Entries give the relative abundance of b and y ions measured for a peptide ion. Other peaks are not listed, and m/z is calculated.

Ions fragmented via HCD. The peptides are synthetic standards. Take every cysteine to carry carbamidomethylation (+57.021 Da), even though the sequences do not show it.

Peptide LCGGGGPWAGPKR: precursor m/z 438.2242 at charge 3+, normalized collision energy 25
175.1190(0.070) = y1
264.6663(0.010) = y5++
274.1220(0.150) = b2
400.2667(0.030) = y3
406.2323(0.100) = y7++
434.7430(0.050) = y8++
457.2881(0.160) = y4
463.2538(0.070) = y9++
491.7645(0.110) = y10++
502.2079(0.020) = b6
520.2752(1.000) = y11++
528.3253(0.110) = y5
600.2905(0.450) = y12++
714.4045(0.030) = y6
811.4573(0.040) = y7

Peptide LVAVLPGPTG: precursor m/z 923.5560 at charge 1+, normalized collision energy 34
177.0870(0.020) = y2
213.1598(0.130) = b2
274.1397(0.420) = y3
284.1969(0.470) = b3
331.1612(0.190) = y4
383.2653(0.180) = b4
428.2140(1.000) = y5
496.3493(0.020) = b5
541.2980(0.120) = y6

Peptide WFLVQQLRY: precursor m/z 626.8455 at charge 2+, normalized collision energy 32
182.0812(0.010) = y1
334.1550(0.540) = b2
338.1823(0.080) = y2
447.2391(0.150) = b3
451.2664(0.080) = y3
546.3075(0.020) = b4
579.3250(0.160) = y4
707.3835(0.530) = y5
806.4519(0.640) = y6
919.5359(1.000) = y7
1066.6044(0.350) = y8

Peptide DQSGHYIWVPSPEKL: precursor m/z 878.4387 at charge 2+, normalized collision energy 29
132.1019(0.058) = y1
244.0928(0.116) = b2
260.1969(0.377) = y2
331.1248(0.029) = b3
389.2395(0.043) = y3
486.2922(0.623) = y4
525.2052(0.290) = b5
573.3243(0.116) = y5
670.3770(1.000) = y6
684.8691(0.058) = y11++
688.2686(0.420) = b6
713.3799(0.029) = y12++
756.8959(0.101) = y13++
769.4454(0.232) = y7
801.3526(0.449) = b7
812.8914(0.101) = b14++
820.9252(0.072) = y14++
955.5247(0.159) = y8
987.4319(0.348) = b8
1086.5004(0.652) = b9
1183.5531(0.029) = b10
1231.6721(0.087) = y10
1270.5851(0.058) = b11
1368.7311(0.014) = y11

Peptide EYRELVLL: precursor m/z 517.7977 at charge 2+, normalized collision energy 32
132.1019(0.240) = y1
245.1860(0.280) = y2
346.1741(0.020) = b5++
449.2143(0.030) = b3
578.2569(0.060) = b4
691.3409(0.340) = b5
742.4822(0.020) = y6
790.4094(1.000) = b6
903.4935(0.340) = b7

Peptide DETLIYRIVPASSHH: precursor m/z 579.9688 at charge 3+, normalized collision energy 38
156.0768(1.000) = y1
245.0768(0.620) = b2
293.1357(0.120) = y2
318.1484(0.130) = y6++
346.1245(0.240) = b3
380.1677(0.060) = y3
446.2322(0.030) = b7++
459.2086(0.050) = b4
467.1997(0.110) = y4
502.2752(0.010) = y9++
538.2368(0.110) = y5
572.2926(0.020) = b5
583.8069(0.070) = y10++
635.2896(0.530) = y6
640.3489(0.110) = y11++
696.8909(0.060) = y12++
734.3580(0.020) = y7
747.4148(0.060) = y13++
891.4570(0.190) = b7
1004.5411(0.110) = b8
1103.6095(0.030) = b9

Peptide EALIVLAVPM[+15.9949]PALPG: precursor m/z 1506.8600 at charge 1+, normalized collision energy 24
427.2551(0.020) = b4
454.2660(0.080) = y5
639.4076(0.050) = b6
698.3542(1.000) = y7
710.4447(0.340) = b7
797.4226(0.080) = y8
809.5131(0.410) = b8
868.4597(0.040) = y9
906.5659(0.020) = b9
981.5438(0.020) = y10
1053.6013(0.040) = b10
1221.6912(0.030) = b12
1334.7753(0.100) = b13

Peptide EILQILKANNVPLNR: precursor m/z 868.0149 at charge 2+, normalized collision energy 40
175.1190(0.270) = y1
243.1339(1.000) = b2
289.1619(0.070) = y2
356.2180(0.280) = b3
402.2459(0.040) = y3
484.2766(0.210) = b4
499.2987(0.780) = y4
513.2961(0.040) = y9++
597.3607(0.050) = b5
598.3671(0.130) = y5
712.4100(0.090) = y6
826.4530(0.210) = y7
897.4901(0.490) = y8
1025.5851(0.390) = y9
1138.6691(0.420) = y10
1251.7532(0.180) = y11
1379.8118(0.100) = y12
1492.8959(0.040) = y13

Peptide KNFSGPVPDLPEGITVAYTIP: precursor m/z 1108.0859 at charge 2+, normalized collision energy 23
116.0706(0.023) = y1
229.1547(0.068) = y2
390.2136(0.023) = b3
477.2456(0.023) = b4
493.2657(0.045) = y4
534.2671(0.023) = b5
726.3801(0.091) = b14++
730.3882(0.568) = b7
776.9039(0.159) = b15++
826.4381(0.386) = b16++
861.9567(1.000) = b17++
942.4680(0.068) = b9
943.4883(0.591) = b18++
994.0122(0.886) = b19++
1050.5542(0.500) = b20++
1055.5520(0.227) = b10
1160.6198(0.045) = y11
1451.7529(0.045) = b14
1552.8005(0.023) = b15

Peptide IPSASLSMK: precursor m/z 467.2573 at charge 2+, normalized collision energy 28
147.1128(0.040) = y1
211.1441(0.040) = b2
365.1853(0.020) = y3
410.7153(1.000) = y8++
565.3014(0.040) = y5
636.3385(0.080) = y6
723.3705(0.280) = y7
820.4233(0.230) = y8

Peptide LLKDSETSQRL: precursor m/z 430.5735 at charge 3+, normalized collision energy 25
132.1019(0.070) = y1
227.1754(0.160) = b2
252.1505(0.090) = y4++
288.2030(0.060) = y2
302.6743(0.160) = y5++
343.6896(0.130) = b6++
394.2134(0.060) = b7++
416.2616(0.380) = y3
470.2973(0.030) = b4
503.2936(1.000) = y4
532.2725(0.990) = y9++
557.3293(0.060) = b5
579.8093(0.400) = b10++
588.8146(0.900) = y10++
604.3413(0.610) = y5
686.3719(0.290) = b6
733.3839(0.040) = y6
787.4196(0.050) = b7
820.4159(0.070) = y7
935.4429(0.200) = y8

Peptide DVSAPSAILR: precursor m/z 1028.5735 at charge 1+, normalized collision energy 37
175.1190(0.800) = y1
215.1026(0.270) = b2
288.2030(0.110) = y2
302.1347(0.230) = b3
373.1718(0.120) = b4
470.2245(0.060) = b5
472.3242(0.080) = y4
557.2566(0.050) = b6
628.2937(0.090) = b7
656.4090(0.250) = y6
727.4461(0.070) = y7
913.5466(1.000) = y9